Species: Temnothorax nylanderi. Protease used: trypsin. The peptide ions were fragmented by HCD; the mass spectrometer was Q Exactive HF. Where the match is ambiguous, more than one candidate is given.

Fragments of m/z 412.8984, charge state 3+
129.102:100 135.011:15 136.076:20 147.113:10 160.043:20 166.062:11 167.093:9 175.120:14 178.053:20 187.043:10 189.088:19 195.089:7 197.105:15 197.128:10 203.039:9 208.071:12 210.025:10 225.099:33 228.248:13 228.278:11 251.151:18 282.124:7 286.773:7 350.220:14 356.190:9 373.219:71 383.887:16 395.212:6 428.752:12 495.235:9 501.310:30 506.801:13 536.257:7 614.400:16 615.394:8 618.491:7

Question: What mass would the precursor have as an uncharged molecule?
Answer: From (m/z − 1.00728) × 3 we get 1235.673 Da.

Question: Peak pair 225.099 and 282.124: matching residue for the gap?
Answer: Gap of 57.025 observed, consistent with residue mass 57.021 for glycine (G).

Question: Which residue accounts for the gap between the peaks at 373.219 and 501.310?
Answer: They sit 128.091 apart, and that matches lysine (K) (residue mass 128.095).

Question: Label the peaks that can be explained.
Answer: y1 = 175.120, a2 = 197.105, b2 = 225.099, b3 = 282.124, y3-NH3 = 356.190, y3 = 373.219, y10 3+ = 383.887, y7 2+ = 428.752, b5 = 495.235, y4 = 501.310, y9 2+ = 506.801, y5 = 614.400

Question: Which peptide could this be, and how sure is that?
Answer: SHGVNQLKPTR (near certain)